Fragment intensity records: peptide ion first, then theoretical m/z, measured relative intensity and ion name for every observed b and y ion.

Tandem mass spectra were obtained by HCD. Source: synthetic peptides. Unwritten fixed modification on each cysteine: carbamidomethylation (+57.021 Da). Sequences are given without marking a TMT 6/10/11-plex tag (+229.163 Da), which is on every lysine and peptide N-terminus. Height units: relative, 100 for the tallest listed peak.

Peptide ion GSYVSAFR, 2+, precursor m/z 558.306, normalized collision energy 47
m_z=175.119 | relInt=100.0 | id=y1
m_z=287.192 | relInt=16.0 | id=b1
m_z=322.187 | relInt=10.0 | id=y2
m_z=374.224 | relInt=49.0 | id=b2
m_z=393.224 | relInt=7.0 | id=y3
m_z=480.257 | relInt=10.0 | id=y4
m_z=537.287 | relInt=79.0 | id=b3
m_z=579.325 | relInt=4.0 | id=y5
m_z=636.355 | relInt=33.0 | id=b4
m_z=723.387 | relInt=27.0 | id=b5
m_z=742.388 | relInt=2.0 | id=y6
m_z=794.425 | relInt=4.0 | id=b6
m_z=829.420 | relInt=2.0 | id=y7

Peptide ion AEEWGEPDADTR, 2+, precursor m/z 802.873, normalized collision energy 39
m_z=175.119 | relInt=12.0 | id=y1
m_z=276.167 | relInt=100.0 | id=y2
m_z=301.207 | relInt=10.0 | id=b1
m_z=391.194 | relInt=2.0 | id=y3
m_z=430.250 | relInt=14.0 | id=b2
m_z=462.231 | relInt=20.0 | id=y4
m_z=559.292 | relInt=21.0 | id=b3
m_z=577.258 | relInt=1.0 | id=y5
m_z=674.310 | relInt=14.0 | id=y6
m_z=745.372 | relInt=7.0 | id=b4
m_z=802.393 | relInt=11.0 | id=b5
m_z=860.374 | relInt=3.0 | id=y8
m_z=931.436 | relInt=21.0 | id=b6
m_z=1046.454 | relInt=5.0 | id=y9
m_z=1143.516 | relInt=7.0 | id=b8
m_z=1175.496 | relInt=3.0 | id=y10
m_z=1304.539 | relInt=2.0 | id=y11
m_z=1329.580 | relInt=8.0 | id=b10
m_z=1430.627 | relInt=1.0 | id=b11

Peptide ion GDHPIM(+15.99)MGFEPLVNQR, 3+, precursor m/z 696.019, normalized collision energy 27
m_z=175.119 | relInt=8.0 | id=y1
m_z=270.142 | relInt=14.0 | id=b3^2
m_z=287.192 | relInt=2.0 | id=b1
m_z=303.178 | relInt=2.0 | id=y2
m_z=318.669 | relInt=9.0 | id=b4^2
m_z=363.716 | relInt=5.0 | id=y6^2
m_z=375.211 | relInt=23.0 | id=b5^2
m_z=402.219 | relInt=37.0 | id=b2
m_z=417.220 | relInt=13.0 | id=y3
m_z=448.729 | relInt=33.0 | id=b6^2
m_z=514.249 | relInt=4.0 | id=b7^2
m_z=516.289 | relInt=8.0 | id=y4
m_z=539.278 | relInt=100.0 | id=b3
m_z=542.759 | relInt=13.0 | id=b8^2
m_z=616.294 | relInt=4.0 | id=b9^2
m_z=629.373 | relInt=6.0 | id=y5
m_z=636.330 | relInt=4.0 | id=b4
m_z=680.815 | relInt=6.0 | id=b10^2
m_z=726.426 | relInt=67.0 | id=y6
m_z=729.341 | relInt=1.0 | id=b11^2
m_z=749.414 | relInt=12.0 | id=b5
m_z=774.389 | relInt=1.0 | id=y13^2
m_z=855.468 | relInt=15.0 | id=y7
m_z=896.450 | relInt=2.0 | id=b6
m_z=1002.537 | relInt=13.0 | id=y8
m_z=1059.558 | relInt=28.0 | id=y9
m_z=1084.512 | relInt=1.0 | id=b8
m_z=1190.599 | relInt=17.0 | id=y10
m_z=1337.634 | relInt=6.0 | id=y11

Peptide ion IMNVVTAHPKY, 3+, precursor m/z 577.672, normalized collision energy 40
m_z=182.081 | relInt=7.0 | id=y1
m_z=318.700 | relInt=3.0 | id=y3^2
m_z=343.254 | relInt=18.0 | id=b1
m_z=474.295 | relInt=16.0 | id=b2
m_z=539.339 | relInt=27.0 | id=y2
m_z=588.338 | relInt=67.0 | id=b3
m_z=636.392 | relInt=100.0 | id=y3
m_z=687.406 | relInt=52.0 | id=b4
m_z=773.451 | relInt=4.0 | id=y4
m_z=786.474 | relInt=18.0 | id=b5
m_z=844.488 | relInt=6.0 | id=y5
m_z=887.522 | relInt=14.0 | id=b6
m_z=945.536 | relInt=4.0 | id=y6
m_z=958.559 | relInt=5.0 | id=b7

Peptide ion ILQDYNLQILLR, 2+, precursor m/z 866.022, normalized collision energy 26
m_z=175.119 | relInt=42.0 | id=y1
m_z=288.203 | relInt=8.0 | id=y2
m_z=343.254 | relInt=89.0 | id=b1
m_z=401.287 | relInt=11.0 | id=y3
m_z=456.338 | relInt=48.0 | id=b2
m_z=514.371 | relInt=7.0 | id=y4
m_z=584.397 | relInt=29.0 | id=b3
m_z=642.430 | relInt=7.0 | id=y5
m_z=699.424 | relInt=98.0 | id=b4
m_z=755.514 | relInt=8.0 | id=y6
m_z=862.487 | relInt=8.0 | id=b5
m_z=869.557 | relInt=10.0 | id=y7
m_z=976.530 | relInt=16.0 | id=b6
m_z=1032.620 | relInt=100.0 | id=y8
m_z=1089.614 | relInt=12.0 | id=b7
m_z=1147.647 | relInt=28.0 | id=y9
m_z=1217.673 | relInt=20.0 | id=b8
m_z=1275.706 | relInt=43.0 | id=y10
m_z=1330.757 | relInt=15.0 | id=b9
m_z=1388.790 | relInt=80.0 | id=y11
m_z=1443.841 | relInt=13.0 | id=b10
m_z=1556.925 | relInt=19.0 | id=b11

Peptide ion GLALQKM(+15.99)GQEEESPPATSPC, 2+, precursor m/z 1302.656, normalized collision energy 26
m_z=276.101 | relInt=25.0 | id=y2
m_z=363.133 | relInt=10.0 | id=y3
m_z=471.313 | relInt=3.0 | id=b3
m_z=632.271 | relInt=7.0 | id=y6
m_z=712.456 | relInt=4.0 | id=b5
m_z=729.324 | relInt=100.0 | id=y7
m_z=765.939 | relInt=4.0 | id=b10^2
m_z=816.356 | relInt=13.0 | id=y8
m_z=894.982 | relInt=6.0 | id=b12^2
m_z=938.498 | relInt=13.0 | id=b13^2
m_z=987.024 | relInt=6.0 | id=b14^2
m_z=1069.713 | relInt=3.0 | id=b6
m_z=1071.069 | relInt=37.0 | id=b16^2
m_z=1121.593 | relInt=55.0 | id=b17^2
m_z=1165.109 | relInt=76.0 | id=b18^2
m_z=1530.871 | relInt=3.0 | id=b10
m_z=1788.957 | relInt=4.0 | id=b12
m_z=1875.989 | relInt=6.0 | id=b13

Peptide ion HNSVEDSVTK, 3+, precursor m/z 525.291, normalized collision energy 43
m_z=184.118 | relInt=6.0 | id=b1^2
m_z=241.140 | relInt=32.0 | id=b2^2
m_z=284.656 | relInt=69.0 | id=b3^2
m_z=334.190 | relInt=5.0 | id=b4^2
m_z=367.229 | relInt=41.0 | id=b1
m_z=376.276 | relInt=40.0 | id=y1
m_z=398.711 | relInt=7.0 | id=b5^2
m_z=456.225 | relInt=12.0 | id=b6^2
m_z=477.323 | relInt=100.0 | id=y2
m_z=481.272 | relInt=22.0 | id=b2
m_z=568.304 | relInt=33.0 | id=b3
m_z=576.392 | relInt=14.0 | id=y3
m_z=663.424 | relInt=12.0 | id=y4
m_z=667.372 | relInt=15.0 | id=b4
m_z=778.451 | relInt=8.0 | id=y5
m_z=796.415 | relInt=6.0 | id=b5
m_z=907.493 | relInt=5.0 | id=y6
m_z=911.442 | relInt=7.0 | id=b6

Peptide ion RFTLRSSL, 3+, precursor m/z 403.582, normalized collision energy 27
m_z=132.102 | relInt=100.0 | id=y1
m_z=193.639 | relInt=91.7 | id=b1^2
m_z=219.134 | relInt=41.7 | id=y2
m_z=374.239 | relInt=25.0 | id=b4^2
m_z=462.267 | relInt=58.3 | id=y4
m_z=575.351 | relInt=100.0 | id=y5
m_z=676.399 | relInt=50.0 | id=y6
m_z=823.467 | relInt=41.7 | id=y7

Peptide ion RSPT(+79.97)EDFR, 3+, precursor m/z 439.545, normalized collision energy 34
m_z=175.119 | relInt=12.0 | id=y1
m_z=193.639 | relInt=6.0 | id=b1^2
m_z=237.155 | relInt=7.0 | id=b2^2
m_z=285.682 | relInt=1.0 | id=b3^2
m_z=322.187 | relInt=100.0 | id=y2
m_z=376.189 | relInt=1.0 | id=b4^2
m_z=437.214 | relInt=6.0 | id=y3
m_z=498.223 | relInt=8.0 | id=b6^2
m_z=566.257 | relInt=7.0 | id=y4

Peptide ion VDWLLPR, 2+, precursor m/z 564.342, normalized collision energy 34
m_z=175.119 | relInt=20.0 | id=y1
m_z=272.172 | relInt=25.0 | id=y2
m_z=329.239 | relInt=19.0 | id=b1
m_z=385.256 | relInt=7.0 | id=y3
m_z=444.266 | relInt=100.0 | id=b2
m_z=498.340 | relInt=6.0 | id=y4
m_z=630.345 | relInt=29.0 | id=b3
m_z=684.419 | relInt=89.0 | id=y5
m_z=743.429 | relInt=46.0 | id=b4
m_z=799.446 | relInt=17.0 | id=y6
m_z=856.513 | relInt=41.0 | id=b5

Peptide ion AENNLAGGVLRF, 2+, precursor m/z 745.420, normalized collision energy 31
m_z=166.086 | relInt=15.0 | id=y1
m_z=301.207 | relInt=36.0 | id=b1
m_z=322.187 | relInt=10.0 | id=y2
m_z=430.250 | relInt=43.0 | id=b2
m_z=435.271 | relInt=7.0 | id=y3
m_z=544.293 | relInt=16.0 | id=b3
m_z=591.361 | relInt=6.0 | id=y5
m_z=648.383 | relInt=33.0 | id=y6
m_z=658.336 | relInt=55.0 | id=b4
m_z=662.880 | relInt=100.0 | id=b11^2
m_z=719.420 | relInt=35.0 | id=y7
m_z=771.420 | relInt=54.0 | id=b5
m_z=832.504 | relInt=20.0 | id=y8
m_z=842.457 | relInt=60.0 | id=b6
m_z=899.478 | relInt=27.0 | id=b7
m_z=946.547 | relInt=23.0 | id=y9
m_z=956.500 | relInt=85.0 | id=b8
m_z=1055.568 | relInt=67.0 | id=b9
m_z=1060.590 | relInt=52.0 | id=y10
m_z=1168.652 | relInt=27.0 | id=b10
m_z=1189.632 | relInt=56.0 | id=y11